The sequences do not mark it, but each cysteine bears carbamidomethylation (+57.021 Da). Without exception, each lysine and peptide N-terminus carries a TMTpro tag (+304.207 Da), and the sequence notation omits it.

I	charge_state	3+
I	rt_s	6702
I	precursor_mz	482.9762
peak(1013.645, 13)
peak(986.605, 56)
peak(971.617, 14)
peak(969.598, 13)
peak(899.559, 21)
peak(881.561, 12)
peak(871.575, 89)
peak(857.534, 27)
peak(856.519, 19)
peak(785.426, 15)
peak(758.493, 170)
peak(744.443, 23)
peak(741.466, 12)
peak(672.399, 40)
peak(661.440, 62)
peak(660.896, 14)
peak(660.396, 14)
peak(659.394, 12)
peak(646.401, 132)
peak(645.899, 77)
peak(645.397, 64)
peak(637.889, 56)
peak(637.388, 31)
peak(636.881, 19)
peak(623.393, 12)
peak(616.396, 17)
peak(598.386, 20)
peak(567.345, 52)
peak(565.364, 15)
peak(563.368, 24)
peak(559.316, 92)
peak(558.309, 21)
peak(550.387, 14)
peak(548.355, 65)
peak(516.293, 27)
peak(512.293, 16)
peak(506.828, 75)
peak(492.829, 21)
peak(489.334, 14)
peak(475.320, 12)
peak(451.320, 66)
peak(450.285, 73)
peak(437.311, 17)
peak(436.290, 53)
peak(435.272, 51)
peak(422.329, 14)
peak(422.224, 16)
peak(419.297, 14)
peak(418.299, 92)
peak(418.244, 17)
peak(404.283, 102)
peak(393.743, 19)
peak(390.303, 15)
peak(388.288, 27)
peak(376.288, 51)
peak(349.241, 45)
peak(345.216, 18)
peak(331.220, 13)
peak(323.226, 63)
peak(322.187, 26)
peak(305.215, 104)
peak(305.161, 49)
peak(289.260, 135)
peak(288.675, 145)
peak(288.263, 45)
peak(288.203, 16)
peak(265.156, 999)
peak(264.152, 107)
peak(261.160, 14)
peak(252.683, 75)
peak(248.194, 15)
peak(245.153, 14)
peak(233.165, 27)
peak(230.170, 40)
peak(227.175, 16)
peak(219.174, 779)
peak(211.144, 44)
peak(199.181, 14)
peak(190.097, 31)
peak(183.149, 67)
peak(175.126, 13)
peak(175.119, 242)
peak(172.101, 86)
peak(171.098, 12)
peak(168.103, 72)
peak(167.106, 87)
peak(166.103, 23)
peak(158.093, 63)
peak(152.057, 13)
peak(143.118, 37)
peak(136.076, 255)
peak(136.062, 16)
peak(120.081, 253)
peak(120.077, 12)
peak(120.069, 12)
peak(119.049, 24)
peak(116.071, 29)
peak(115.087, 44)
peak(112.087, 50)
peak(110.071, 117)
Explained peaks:
- immonium R-NH3, 112.087
- immonium F, 120.081
- y1-NH3, 158.093
- y1, 175.119
- b2^2+, 288.675
- y2-NH3, 305.161
- cleaved tag, 305.215
- y2, 322.187
- y5^2+, 331.220
- b3^2+, 345.216
- b4^2+, 393.743
- y3-NH3, 418.244
- y3, 435.272
- y7^2+, 436.290
- int(LPLL), 437.311
- b5^2+, 450.285
- b6^2+, 506.828
- y4, 548.355
- b2-NH3, 559.316
- b7^2+, 563.368
- y5, 661.440
- b3-NH3, 672.399
- y6-NH3, 741.466
- y6, 758.493
- y7, 871.575
- b5-H2O, 881.561
- b5, 899.559
- y8, 986.605
Plausible peptides:
1. RDLPLLLFR: 99%
Molecular formula: C62[13C]7H116N16[15N]2O15; Precursor mass error: +1.7 ppm; Matched intensity: 29%; Bond coverage: 8 of 8; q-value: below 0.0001; Source protein: D-3-phosphoglycerate dehydrogenase (PHGDH, O43175); Species: Homo sapiens; Precursor neutral mass: 1445.907 Da

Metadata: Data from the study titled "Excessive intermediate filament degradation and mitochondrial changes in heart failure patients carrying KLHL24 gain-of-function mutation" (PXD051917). Derived from Homo sapiens. The digest was prepared with trypsin. Which instrument and fragmentation? Orbitrap Exploris 480 and HCD.